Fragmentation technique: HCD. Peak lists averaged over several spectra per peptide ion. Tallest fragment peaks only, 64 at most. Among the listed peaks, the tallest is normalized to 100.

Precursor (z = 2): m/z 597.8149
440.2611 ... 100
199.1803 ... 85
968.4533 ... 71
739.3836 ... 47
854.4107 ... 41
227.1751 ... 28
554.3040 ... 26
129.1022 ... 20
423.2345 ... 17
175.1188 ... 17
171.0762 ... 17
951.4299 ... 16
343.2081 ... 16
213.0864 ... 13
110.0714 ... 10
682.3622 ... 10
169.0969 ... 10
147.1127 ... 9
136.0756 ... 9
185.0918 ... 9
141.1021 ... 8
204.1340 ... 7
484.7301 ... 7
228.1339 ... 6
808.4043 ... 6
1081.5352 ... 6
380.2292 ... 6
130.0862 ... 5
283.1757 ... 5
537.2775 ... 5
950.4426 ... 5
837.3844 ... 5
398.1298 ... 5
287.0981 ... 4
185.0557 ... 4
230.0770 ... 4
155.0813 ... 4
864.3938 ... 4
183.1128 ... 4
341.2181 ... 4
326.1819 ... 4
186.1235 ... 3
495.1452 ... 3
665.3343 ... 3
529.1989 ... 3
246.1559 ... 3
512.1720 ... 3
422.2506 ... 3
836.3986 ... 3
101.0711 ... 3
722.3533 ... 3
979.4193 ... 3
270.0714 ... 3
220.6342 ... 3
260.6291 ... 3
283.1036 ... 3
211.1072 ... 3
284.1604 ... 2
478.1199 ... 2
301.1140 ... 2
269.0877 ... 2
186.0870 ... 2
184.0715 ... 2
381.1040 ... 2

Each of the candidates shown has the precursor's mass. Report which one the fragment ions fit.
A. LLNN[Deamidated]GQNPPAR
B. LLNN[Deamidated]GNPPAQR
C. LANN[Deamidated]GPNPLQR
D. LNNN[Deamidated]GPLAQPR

A, sequence LLNN[Deamidated]GQNPPAR. Totals of matched b and y ions: 13 for A, 9 for B, 2 for C and 4 for D.

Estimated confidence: firm
Labelled peaks:
175.12: y1
246.16: y2
343.21: y3
440.26: y4
554.30: y5
682.36: y6
739.38: y7
854.41: y8
968.45: y9
484.73: y9++
1081.54: y10
227.18: b2
341.22: b3
326.18: y3-NH3
422.25: y4-H2O
423.23: y4-NH3
537.28: y5-NH3
665.33: y6-NH3
722.35: y7-NH3
837.38: y8-NH3
951.43: y9-NH3
199.18: a2
141.10: internal PA-CO
169.10: internal PA
186.09: internal GQ
228.13: internal LN
230.08: internal NN[Deamidated]
287.10: internal NN[Deamidated]G
301.11: internal N[Deamidated]GQ
101.07: imm Q